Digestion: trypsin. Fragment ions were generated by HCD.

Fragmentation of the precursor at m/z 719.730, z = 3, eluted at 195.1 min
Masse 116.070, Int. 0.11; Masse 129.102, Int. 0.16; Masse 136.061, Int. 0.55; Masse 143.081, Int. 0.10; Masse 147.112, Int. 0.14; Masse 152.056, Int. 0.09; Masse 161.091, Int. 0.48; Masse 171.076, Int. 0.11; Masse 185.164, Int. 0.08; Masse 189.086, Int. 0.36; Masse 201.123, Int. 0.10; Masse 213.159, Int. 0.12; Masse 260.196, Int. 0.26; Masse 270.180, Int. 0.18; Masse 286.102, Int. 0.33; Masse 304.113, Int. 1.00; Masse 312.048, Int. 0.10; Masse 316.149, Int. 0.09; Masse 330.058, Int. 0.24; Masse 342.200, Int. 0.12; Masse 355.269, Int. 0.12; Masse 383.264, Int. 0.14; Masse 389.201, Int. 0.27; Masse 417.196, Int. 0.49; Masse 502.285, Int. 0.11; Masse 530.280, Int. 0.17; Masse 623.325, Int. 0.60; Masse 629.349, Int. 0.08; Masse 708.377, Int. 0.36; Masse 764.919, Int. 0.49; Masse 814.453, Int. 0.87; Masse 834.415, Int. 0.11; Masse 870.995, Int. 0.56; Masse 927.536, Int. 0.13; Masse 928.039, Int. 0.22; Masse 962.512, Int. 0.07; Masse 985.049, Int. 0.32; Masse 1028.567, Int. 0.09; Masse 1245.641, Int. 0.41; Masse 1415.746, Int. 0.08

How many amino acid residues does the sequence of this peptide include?
Length: 19 residues.

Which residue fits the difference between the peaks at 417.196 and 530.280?
A residue mass of 113.084, that of leucine or isoleucine (L/I), matches the observed gap of 113.084.

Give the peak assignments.
- y1-H2O, 129.102
- y1, 147.112
- a2, 161.091
- b2-H2O, 171.076
- internal-IV-CO, 185.164
- b2, 189.086
- internal-IV, 213.159
- y2, 260.196
- internal-VLG, 270.180
- b3-H2O, 286.102
- b3, 304.113
- internal-SDL, 316.149
- internal-DLI, 342.200
- internal-IVLG, 383.264
- a4, 389.201
- b4, 417.196
- a5, 502.285
- b5, 530.280
- y10^2+, 623.325
- b6, 629.349
- y12^2+, 708.377
- y13^2+, 764.919
- y14^2+, 814.453
- y7, 834.415
- y15^2+, 870.995
- y16^2+, 927.536
- y16^2+ iso1, 928.039
- y8, 962.512
- y17^2+, 985.049
- y18^2+, 1028.567
- y10, 1245.641
- y12, 1415.746

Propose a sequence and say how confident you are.
1. TSDLIVLGLPWKTTEQDLK | 0.99

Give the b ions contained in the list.
b2, b3, b4, b5 and b6.